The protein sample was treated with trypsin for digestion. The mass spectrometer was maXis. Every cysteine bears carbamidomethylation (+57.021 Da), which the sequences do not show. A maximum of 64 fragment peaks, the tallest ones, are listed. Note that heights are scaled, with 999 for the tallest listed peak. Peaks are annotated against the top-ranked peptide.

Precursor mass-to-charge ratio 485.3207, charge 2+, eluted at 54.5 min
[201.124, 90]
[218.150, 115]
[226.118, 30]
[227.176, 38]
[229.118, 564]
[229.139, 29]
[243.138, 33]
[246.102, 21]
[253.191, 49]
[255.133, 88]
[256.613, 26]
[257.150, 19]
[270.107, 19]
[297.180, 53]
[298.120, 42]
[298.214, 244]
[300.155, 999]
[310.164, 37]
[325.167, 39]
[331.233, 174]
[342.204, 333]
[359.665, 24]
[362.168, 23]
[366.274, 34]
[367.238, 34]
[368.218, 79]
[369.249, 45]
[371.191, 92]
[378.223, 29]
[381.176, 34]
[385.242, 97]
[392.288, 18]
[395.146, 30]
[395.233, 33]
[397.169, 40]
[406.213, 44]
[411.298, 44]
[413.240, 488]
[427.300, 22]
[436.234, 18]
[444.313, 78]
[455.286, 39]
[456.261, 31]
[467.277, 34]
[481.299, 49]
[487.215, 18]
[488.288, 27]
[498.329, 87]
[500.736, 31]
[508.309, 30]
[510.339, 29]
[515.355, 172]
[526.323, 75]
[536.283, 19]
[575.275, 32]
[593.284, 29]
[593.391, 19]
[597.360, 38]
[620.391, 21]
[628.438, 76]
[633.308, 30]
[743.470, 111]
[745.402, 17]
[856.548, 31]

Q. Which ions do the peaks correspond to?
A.
* 218.150 = y(2)
* 331.233 = y(3)
* 444.313 = y(4)
* 515.355 = y(5)
* 628.438 = y(6)
* 743.470 = y(7)
* 856.548 = y(8)
* 227.176 = b(2)
* 342.204 = b(3)
* 455.286 = b(4)
* 526.323 = b(5)
* 201.124 = y(2)-17
* 498.329 = y(5)-17
* 508.309 = b(5)-18
* 298.214 = internal-LAL
* 300.155 = internal-DLA
* 369.249 = internal-ALLA
* 411.298 = internal-LALL
* 413.240 = internal-LDLA

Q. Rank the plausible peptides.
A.
#1 ILDLALLAK, 0.99

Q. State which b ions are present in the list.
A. b2, b3, b4 and b5.